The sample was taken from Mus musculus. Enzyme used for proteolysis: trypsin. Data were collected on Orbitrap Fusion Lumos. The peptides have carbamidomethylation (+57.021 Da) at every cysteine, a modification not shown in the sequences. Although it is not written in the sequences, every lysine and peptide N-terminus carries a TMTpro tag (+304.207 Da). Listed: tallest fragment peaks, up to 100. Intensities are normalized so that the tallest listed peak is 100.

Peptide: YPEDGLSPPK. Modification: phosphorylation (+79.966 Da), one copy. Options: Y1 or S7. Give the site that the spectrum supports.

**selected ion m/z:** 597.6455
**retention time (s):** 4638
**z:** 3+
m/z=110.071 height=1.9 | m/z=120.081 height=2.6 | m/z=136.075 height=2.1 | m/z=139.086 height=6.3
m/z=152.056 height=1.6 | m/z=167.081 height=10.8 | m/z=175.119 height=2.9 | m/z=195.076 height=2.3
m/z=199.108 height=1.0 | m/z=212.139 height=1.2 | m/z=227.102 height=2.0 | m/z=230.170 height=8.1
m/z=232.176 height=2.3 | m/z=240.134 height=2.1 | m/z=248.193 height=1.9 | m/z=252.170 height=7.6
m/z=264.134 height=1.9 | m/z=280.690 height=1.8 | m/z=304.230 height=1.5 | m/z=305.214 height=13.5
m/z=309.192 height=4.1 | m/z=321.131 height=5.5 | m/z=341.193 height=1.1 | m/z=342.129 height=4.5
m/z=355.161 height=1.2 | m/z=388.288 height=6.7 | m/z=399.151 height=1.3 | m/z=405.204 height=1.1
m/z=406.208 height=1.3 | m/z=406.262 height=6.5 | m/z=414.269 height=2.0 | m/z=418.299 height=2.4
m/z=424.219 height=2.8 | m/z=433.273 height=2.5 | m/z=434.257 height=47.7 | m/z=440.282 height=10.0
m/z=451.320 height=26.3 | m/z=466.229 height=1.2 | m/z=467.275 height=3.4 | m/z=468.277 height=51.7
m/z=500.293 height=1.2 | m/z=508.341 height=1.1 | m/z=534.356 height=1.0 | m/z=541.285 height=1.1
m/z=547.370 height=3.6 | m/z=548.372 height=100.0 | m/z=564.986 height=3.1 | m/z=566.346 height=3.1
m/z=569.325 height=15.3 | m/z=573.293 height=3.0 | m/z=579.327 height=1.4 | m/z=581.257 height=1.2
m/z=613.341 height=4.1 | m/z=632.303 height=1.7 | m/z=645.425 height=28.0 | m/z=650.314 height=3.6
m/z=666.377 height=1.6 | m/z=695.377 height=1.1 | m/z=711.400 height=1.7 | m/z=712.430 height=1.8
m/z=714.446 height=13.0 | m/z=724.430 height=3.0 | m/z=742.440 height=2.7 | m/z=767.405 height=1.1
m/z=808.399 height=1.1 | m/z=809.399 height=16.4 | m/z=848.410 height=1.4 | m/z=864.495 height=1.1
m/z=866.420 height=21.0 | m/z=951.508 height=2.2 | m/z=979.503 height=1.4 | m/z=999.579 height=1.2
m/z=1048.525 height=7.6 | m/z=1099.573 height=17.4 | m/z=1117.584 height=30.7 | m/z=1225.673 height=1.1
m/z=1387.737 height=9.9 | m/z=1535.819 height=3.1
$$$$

S7, not Y1, is consistent with b1 at 468.277, b4 at 809.399 and b5 at 866.420. The modification lies on S7, hence YPEDGLS(+79.97)PPK.

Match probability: 0.99
Peak identities: 136.08 = immonium Y, 199.11 = internal PE-CO, 227.10 = internal PE, 305.21 = intact tag, 342.13 = internal PED, 399.15 = internal PEDG, 414.27 = y5-H3PO4 2+, 440.28 = a1, 451.32 = y1, 468.28 = b1, 500.29 = y7-H3PO4 2+, 548.37 = y2, 564.99 = precursor-H3PO4 3+, 613.34 = y9-H3PO4 2+, 645.43 = y3, 666.38 = a3, 714.45 = y4-H3PO4, 809.40 = b4, 848.41 = b5-H2O, 866.42 = b5, 951.51 = a6, 979.50 = b6, 999.58 = y7-H3PO4, 1048.53 = b7-H3PO4, 1225.67 = y9-H3PO4